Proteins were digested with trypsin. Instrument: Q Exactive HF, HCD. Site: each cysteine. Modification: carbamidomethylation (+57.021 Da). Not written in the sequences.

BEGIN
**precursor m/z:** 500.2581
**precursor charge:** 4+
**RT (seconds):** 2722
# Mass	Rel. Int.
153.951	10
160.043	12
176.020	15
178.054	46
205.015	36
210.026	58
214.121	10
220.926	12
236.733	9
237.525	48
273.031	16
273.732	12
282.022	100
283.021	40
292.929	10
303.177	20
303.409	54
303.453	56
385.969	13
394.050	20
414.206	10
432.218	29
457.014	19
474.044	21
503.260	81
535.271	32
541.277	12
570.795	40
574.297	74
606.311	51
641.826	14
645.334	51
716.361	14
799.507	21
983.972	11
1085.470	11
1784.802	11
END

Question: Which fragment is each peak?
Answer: 303.177 y2, 414.206 y3-H2O, 432.218 y3, 503.260 y4, 535.271 b9^2+, 541.277 b4, 570.795 b10^2+, 574.297 y5, 606.311 b11^2+, 641.826 b12^2+, 645.334 y6, 716.361 y7

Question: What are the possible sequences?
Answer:
  RQQQKAEEAAAAAAAAEQR (0.99)

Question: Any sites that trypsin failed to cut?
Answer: The number of missed sites is 2: after R1 and K5.